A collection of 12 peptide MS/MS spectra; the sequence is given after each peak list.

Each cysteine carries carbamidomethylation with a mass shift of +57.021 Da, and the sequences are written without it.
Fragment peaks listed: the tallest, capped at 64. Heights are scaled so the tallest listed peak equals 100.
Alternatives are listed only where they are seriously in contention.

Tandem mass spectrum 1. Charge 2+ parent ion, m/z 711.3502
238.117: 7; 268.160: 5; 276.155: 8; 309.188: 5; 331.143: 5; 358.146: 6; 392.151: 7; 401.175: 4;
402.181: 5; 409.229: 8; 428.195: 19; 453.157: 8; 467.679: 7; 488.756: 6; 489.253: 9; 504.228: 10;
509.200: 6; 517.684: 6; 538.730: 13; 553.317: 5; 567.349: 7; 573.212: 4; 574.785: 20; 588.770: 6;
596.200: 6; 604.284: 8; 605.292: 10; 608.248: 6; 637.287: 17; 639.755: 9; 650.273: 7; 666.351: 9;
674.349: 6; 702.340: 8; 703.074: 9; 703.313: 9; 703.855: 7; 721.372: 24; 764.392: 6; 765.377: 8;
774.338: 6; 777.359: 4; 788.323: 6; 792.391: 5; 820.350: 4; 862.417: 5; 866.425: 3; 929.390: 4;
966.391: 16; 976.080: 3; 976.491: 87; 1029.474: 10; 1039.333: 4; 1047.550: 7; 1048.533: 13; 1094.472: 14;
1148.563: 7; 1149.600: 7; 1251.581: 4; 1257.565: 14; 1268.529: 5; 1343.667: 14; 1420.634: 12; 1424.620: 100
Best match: LCTAPSAPSQHPR (confidence 90%)
Mass error: -1.6 ppm
Organism: Mus musculus
Order taken from the database: L1-C2, P5-A7, P8-Q10, H11-R13
Peak labels:
ion	m/z
y3	409.229
b4-H2O	428.195
y9^2	488.756
y11^2	574.785
p-H2O^2	702.340
y6	721.372
y8-NH3	862.417
y9	976.491
y10	1047.550
y11	1148.563

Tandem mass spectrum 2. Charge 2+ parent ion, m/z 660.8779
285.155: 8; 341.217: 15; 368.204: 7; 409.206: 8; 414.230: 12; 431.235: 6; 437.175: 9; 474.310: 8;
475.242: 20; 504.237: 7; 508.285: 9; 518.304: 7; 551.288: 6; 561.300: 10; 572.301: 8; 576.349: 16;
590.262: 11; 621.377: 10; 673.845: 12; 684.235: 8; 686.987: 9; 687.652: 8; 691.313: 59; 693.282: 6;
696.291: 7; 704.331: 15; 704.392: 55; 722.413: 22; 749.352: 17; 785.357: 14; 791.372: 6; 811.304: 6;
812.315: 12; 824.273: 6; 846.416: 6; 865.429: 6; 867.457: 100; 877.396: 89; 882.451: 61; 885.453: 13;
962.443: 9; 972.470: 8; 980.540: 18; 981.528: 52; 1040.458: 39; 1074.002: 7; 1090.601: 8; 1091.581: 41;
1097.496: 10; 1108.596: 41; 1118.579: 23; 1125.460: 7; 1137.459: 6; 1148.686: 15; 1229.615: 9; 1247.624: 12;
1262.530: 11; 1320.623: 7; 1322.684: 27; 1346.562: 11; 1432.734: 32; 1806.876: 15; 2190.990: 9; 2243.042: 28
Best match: LVQLYETSLVR (confidence 99%)
Mass error: -2.8 ppm
Organism: Mus musculus
Order taken from the database: L1-V2, E6-R11
Peak labels:
ion	m/z
b3	341.217
y6	704.392
y7	867.457
y8	980.540
y9	1108.596

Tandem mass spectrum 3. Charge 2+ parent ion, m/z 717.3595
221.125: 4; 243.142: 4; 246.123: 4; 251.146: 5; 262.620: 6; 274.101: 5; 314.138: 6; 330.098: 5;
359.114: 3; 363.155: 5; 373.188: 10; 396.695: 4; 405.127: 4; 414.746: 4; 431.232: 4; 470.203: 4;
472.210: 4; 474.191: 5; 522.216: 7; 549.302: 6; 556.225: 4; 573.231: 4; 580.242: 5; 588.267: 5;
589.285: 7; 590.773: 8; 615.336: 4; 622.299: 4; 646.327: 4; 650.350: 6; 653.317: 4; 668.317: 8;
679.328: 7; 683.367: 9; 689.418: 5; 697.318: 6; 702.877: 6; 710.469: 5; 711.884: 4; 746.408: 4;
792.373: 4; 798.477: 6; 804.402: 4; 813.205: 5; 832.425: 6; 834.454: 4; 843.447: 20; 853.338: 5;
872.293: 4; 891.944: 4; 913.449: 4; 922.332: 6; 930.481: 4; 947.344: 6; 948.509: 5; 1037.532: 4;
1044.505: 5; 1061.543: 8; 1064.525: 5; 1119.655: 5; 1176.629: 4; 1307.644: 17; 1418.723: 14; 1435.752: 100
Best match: VCLMSPEQLQTK (confidence 90%)
Mass error: -0.7 ppm
Organism: Mus musculus
Order taken from the database: V1-L3, E7-K12
Peak labels:
ion	m/z
b3	373.188
y6	746.408
y7	843.447
y8-NH3	913.449
y8	930.481
y9-NH3	1044.505
y9	1061.543

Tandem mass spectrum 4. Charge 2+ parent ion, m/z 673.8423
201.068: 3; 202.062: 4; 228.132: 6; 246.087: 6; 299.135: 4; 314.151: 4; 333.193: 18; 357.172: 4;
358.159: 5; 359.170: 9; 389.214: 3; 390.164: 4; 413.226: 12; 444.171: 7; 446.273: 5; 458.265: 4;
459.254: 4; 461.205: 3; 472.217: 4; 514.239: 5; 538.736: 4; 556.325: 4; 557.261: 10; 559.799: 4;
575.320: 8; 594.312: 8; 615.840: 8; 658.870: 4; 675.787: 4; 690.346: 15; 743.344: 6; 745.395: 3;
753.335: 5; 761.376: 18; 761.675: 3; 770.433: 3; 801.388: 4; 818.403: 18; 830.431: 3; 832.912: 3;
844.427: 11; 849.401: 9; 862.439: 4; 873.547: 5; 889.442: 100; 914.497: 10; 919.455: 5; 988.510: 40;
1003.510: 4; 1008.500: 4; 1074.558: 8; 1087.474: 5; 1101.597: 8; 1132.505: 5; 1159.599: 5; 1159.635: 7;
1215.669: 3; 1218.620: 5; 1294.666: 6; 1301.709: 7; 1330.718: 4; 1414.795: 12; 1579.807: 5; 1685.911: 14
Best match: MNLVAQDEIWK (confidence 99%)
Mass error: +0.0 ppm
Organism: Mus musculus
Order taken from the database: M1-N2, W10-K11
Peak labels:
ion	m/z
y2	333.193
DEI internal	358.159
b3	359.170
AQDE internal	444.171
y3	446.273
y4	575.320
y5	690.346
y6	818.403
y7	889.442
y8	988.510
y9	1101.597

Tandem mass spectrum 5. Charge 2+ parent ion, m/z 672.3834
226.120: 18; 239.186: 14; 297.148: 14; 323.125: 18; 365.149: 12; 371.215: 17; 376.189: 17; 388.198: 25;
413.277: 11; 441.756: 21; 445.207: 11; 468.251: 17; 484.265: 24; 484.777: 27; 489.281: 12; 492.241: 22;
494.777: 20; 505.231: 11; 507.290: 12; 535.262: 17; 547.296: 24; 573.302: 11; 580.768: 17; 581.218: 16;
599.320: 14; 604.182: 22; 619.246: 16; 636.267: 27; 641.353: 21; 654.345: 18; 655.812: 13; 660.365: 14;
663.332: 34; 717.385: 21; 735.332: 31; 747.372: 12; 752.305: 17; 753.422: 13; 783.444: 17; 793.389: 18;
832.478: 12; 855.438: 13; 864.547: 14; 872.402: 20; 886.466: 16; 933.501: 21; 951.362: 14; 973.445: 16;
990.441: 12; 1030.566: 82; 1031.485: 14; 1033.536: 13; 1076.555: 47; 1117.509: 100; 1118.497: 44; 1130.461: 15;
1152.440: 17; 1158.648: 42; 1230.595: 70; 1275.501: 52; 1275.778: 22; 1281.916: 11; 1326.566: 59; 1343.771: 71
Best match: GKKPLNTLDVMK (confidence 90%)
Mass error: -8.9 ppm
Organism: Mus musculus
Order taken from the database: G1-K2, L5-L8, D9-K12
Peak labels:
ion	m/z
y4	492.241
y8	933.501
y9	1030.566
y10	1158.648
p	1343.771

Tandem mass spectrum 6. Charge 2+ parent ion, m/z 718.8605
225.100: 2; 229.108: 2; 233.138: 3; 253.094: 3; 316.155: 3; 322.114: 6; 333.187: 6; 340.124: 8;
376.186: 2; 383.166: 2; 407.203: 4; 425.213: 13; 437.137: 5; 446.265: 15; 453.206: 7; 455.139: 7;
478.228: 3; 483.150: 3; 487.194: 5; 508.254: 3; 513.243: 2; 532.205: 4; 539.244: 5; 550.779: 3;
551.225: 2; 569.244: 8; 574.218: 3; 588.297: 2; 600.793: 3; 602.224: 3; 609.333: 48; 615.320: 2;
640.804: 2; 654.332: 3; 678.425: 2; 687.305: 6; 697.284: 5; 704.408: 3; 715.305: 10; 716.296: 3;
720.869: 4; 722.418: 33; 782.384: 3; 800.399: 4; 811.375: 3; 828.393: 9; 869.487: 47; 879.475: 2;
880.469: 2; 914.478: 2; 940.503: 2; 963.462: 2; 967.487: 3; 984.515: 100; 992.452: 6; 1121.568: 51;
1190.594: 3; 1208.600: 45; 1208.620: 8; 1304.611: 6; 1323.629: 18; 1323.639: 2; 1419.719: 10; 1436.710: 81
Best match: LDSHDFLYITGR (confidence 99%)
Mass error: -2.2 ppm
Organism: Mus musculus
Order taken from the database: T10-R12
Peak labels:
ion	m/z
HD internal	253.094
b3	316.155
DSH-H2O internal	322.114
y3	333.187
DSH internal	340.124
DFL internal	376.186
a4	425.213
y4	446.265
b4	453.206
SHDF internal	487.194
HDFL internal	513.243
y5	609.333
a6	687.305
b6-H2O	697.284
y6-H2O	704.408
b6	715.305
y6	722.418
b7	828.393
y7	869.487
y8-NH3	967.487
y8	984.515
y9	1121.568
y10-H2O	1190.594
y10	1208.600
y11	1323.629
p	1436.710

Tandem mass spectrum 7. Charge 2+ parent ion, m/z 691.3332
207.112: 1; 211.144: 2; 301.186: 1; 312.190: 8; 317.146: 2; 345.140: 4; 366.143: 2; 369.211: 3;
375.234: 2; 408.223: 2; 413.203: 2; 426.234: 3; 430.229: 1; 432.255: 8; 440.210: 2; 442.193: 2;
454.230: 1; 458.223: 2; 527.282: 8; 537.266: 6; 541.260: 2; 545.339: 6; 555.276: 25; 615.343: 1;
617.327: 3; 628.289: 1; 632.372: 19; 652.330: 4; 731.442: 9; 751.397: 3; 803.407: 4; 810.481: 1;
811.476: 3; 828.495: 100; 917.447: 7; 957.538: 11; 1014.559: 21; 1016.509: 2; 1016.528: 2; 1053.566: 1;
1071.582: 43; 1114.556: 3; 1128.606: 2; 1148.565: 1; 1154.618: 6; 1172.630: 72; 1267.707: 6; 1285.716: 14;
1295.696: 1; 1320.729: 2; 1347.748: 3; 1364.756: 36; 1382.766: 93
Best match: SFMVNWTQSPGK (confidence 90%)
Mass error: +1.6 ppm
Organism: Mus musculus
Order taken from the database: S1-M3, T7-S9, P10-K12
Peak labels:
ion	m/z
a2	207.112
y3	301.186
b3	366.143
y6	617.327
y7	803.407
y8	917.447
y9	1016.509

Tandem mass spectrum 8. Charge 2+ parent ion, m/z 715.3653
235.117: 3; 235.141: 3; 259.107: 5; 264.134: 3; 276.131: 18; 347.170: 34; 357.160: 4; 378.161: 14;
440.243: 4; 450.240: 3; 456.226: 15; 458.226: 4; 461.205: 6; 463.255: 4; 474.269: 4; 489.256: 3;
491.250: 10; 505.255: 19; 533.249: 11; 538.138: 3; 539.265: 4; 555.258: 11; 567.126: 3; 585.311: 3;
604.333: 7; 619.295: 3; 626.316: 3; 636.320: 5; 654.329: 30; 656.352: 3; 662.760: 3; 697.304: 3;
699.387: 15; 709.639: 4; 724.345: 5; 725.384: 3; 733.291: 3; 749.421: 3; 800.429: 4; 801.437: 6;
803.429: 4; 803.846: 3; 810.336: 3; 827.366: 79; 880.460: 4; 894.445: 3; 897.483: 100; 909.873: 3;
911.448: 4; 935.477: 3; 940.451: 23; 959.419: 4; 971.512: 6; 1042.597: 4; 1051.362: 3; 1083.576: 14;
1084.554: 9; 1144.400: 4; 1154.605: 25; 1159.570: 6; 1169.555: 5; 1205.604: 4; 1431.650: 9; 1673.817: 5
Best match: FQAWPTPQMVPK (confidence 99%)
Mass error: -4.4 ppm
Organism: Mus musculus
Order taken from the database: F1-Q2, P7-Q8, M9-K12
Peak labels:
ion	m/z
b2-NH3	259.107
b2	276.131
b3	347.170
PQM internal	357.160
y8-H2O^2	440.243
AWPT internal	456.226
y4	474.269
a4	505.255
b4	533.249
PTPQM internal	555.258
y5-NH3	585.311
PTPQMV internal	654.329
y6	699.387
y7	800.429
y8-NH3	880.460
y8	897.483
y9	1083.576
y10	1154.605
b10-NH3	1169.555

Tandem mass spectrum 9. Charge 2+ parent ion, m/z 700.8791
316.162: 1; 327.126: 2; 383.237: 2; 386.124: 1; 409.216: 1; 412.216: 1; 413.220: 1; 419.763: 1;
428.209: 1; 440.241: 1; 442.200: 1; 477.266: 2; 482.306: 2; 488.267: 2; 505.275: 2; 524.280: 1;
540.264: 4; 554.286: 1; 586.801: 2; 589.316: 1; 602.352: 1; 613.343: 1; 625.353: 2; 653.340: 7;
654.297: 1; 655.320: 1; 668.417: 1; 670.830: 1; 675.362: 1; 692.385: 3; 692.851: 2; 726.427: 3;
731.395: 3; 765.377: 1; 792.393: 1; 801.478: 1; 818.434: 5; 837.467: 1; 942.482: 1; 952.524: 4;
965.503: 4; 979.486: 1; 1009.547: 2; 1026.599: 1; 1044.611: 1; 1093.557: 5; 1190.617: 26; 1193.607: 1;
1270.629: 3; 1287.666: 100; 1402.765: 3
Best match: IPPGAFSELSNLR (confidence 99%)
Mass error: -1.7 ppm
Organism: Mus musculus
Order taken from the database: G4-A5, L9-R13
Peak labels:
ion	m/z
y11-H2O^2	586.801
y5	602.352
y6	731.395
y7	818.434
y8	965.503
y10	1093.557
y11	1190.617
y12-NH3	1270.629
y12	1287.666

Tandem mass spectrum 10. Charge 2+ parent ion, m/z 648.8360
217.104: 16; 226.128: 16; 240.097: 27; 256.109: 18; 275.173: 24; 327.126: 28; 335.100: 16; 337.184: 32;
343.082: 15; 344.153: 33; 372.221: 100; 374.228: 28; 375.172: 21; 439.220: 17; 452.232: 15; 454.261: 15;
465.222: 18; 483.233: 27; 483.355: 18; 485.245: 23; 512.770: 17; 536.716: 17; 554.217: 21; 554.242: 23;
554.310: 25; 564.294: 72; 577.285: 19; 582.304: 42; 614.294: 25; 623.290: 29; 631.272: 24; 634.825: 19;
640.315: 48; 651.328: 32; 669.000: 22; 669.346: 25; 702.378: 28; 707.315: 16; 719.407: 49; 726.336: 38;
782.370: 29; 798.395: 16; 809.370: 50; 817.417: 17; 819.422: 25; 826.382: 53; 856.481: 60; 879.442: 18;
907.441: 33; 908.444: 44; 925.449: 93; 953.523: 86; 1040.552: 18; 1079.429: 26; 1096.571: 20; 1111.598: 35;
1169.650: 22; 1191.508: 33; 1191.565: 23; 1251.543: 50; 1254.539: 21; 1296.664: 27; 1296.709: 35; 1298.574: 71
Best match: GQASPHFTVPQK (confidence 99%)
Mass error: -3.7 ppm
Organism: Mus musculus
Order taken from the database: G1-Q2, F7-T8, Q11-K12
Peak labels:
ion	m/z
b3-NH3	240.097
y2	275.173
b4-NH3	327.126
b4	344.153
y3	372.221
y4-NH3	454.261
PHFT internal	483.233
PHFTV internal	582.304
p-NH3^2	640.315
y6-NH3	702.378
b7-H2O	707.315
y6	719.407
b8-NH3	809.370
b8	826.382
y7	856.481
b9-H2O	907.441
b9-NH3	908.444
b9	925.449
y8	953.523
y9	1040.552
y10	1111.598
p	1296.664

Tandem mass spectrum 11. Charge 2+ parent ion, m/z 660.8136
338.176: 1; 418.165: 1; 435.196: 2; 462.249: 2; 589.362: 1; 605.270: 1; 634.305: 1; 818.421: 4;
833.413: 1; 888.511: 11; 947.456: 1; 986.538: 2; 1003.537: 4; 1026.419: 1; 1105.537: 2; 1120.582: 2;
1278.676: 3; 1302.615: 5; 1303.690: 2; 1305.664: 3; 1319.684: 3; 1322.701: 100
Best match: QSGTENELSDIK (confidence 90%)
Mass error: -5.9 ppm
Organism: Mus musculus
Order taken from the database: Q1-S2, G3-T4, N6-L8, S9-K12
Peak labels:
ion	m/z
y4	462.249
y7	818.421
y8	947.456
y10	1105.537

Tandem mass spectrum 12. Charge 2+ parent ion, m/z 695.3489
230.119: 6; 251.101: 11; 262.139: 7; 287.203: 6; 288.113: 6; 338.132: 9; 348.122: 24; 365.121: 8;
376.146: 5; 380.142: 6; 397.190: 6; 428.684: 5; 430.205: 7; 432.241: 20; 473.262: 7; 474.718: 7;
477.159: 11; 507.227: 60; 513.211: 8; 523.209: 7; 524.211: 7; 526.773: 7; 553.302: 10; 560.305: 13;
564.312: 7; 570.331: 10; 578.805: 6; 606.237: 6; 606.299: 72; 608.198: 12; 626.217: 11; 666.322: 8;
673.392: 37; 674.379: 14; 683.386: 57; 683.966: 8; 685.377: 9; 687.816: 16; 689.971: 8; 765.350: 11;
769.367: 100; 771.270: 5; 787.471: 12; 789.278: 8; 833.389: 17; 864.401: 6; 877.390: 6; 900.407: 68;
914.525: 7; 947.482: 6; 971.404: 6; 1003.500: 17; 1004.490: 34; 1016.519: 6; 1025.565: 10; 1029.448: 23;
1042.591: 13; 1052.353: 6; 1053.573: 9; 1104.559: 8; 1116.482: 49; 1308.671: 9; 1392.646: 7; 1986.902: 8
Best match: AEM[Oxidation]QQILQGLDK (confidence 90%)
Mass error: -9.9 ppm
Organism: Mus musculus
Order taken from the database: A1-M3, Q5-I6, G9-L10, D11-K12
Peak labels:
ion	m/z
y2	262.139
b3	348.122
y4	432.241
y5	560.305
y6	673.392
y8	914.525
y9-NH3	1025.565
y9	1042.591

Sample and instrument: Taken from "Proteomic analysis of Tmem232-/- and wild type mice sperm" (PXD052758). Sample origin: Mus musculus. The study asks how loss of the transmembrane protein TMEM232 causes immotile, malformed sperm and male infertility in mice. Sperm from caudal epididymides of three Tmem232 knockout and three wild-type adult mice were compared by TMT-labelled quantitative proteomics. Digestion of the proteins employed trypsin. Mass spectrometer: timsTOF Pro. The peak lists were processed by MaxQuant, which moves fragments of known charge to their 1+ m/z.